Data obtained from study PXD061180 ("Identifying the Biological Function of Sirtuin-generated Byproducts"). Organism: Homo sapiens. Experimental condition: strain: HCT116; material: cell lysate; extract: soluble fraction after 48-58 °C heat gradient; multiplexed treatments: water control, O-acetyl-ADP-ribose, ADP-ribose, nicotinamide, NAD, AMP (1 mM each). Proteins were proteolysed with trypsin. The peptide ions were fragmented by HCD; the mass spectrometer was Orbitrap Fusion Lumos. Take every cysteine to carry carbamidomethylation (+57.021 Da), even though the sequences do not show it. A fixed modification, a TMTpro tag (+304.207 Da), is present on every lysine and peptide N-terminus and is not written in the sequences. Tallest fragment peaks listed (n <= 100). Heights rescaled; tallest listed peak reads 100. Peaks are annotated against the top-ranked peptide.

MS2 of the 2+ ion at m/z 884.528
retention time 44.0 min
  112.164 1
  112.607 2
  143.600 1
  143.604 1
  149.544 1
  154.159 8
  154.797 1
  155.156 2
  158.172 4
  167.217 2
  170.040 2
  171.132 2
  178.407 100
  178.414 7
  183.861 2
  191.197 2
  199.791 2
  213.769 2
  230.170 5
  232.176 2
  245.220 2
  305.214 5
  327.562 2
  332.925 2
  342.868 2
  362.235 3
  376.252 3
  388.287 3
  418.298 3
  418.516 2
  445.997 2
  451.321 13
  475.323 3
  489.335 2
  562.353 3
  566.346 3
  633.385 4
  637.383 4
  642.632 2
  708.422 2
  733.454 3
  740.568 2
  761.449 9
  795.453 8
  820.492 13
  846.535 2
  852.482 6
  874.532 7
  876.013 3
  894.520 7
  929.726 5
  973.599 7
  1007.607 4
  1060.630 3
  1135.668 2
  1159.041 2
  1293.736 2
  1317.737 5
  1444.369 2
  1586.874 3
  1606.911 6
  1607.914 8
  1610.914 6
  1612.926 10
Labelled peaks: 451.321 y1, 761.449 b5, 795.453 y5, 874.532 b6, 973.599 b7, 894.520 y6, 1317.737 b11, 305.214 tag ion, 637.383 y3, 1007.607 y7, 633.385 b4, 362.235 b1, 733.454 a5, 562.353 b3, 566.346 y2, 475.323 b2, 876.013 p-NH3^2, 1060.630 b8, 1293.736 y10, 846.535 a6, 708.422 y4, 1135.668 y8
Assignment: GISAQIVSAADK
How sure: firm
Mods: only the fixed ones
Formula: C65[13C]14H136N16[15N]4O24
Matched intensity: 30%
Cleavages seen: 11 of 11
Protein: Vacuolar protein sorting-associated protein 8 homolog (VPS8, Q8N3P4)
Residues: 140-151
Protein's organism: Homo sapiens
Observed mass: 1767.041 Da